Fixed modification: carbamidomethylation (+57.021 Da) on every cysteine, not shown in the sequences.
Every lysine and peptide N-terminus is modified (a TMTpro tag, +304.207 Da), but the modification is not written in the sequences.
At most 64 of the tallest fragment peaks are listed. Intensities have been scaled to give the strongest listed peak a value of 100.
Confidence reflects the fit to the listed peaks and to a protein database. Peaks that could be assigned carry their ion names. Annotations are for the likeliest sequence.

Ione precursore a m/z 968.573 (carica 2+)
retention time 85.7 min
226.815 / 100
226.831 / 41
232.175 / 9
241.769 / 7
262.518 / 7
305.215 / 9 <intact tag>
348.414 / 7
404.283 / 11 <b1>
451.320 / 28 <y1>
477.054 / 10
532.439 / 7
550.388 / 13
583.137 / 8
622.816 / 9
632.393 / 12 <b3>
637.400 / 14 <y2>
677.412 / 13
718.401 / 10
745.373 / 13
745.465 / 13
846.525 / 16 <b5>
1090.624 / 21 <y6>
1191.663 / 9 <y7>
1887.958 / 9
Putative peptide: VLDLTPEQVWK [0.99]
Modified residues: only the fixed ones; Formula: C78[13C]14H148N16[15N]4O24; Calculated monoisotopic mass: 1935.1326 Da; From protein: Activator of Hsp90 ATPase homologue 1/2-like C-terminal domain-containing protein (Bd3671, Q6MH84); Species: Bdellovibrio bacteriovorus; Measured neutral mass: 1935.131 Da; Order taken from the database: L2-D3, P6-V9

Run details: The sample was taken from Bdellovibrio bacteriovorus HD100. The sample: strain: HD100 and K-12 MG1655; material: cell pellet; genotype: wild type; medium: Ca/HEPES buffer. Digested with trypsin. MS instrument: Orbitrap Fusion Lumos.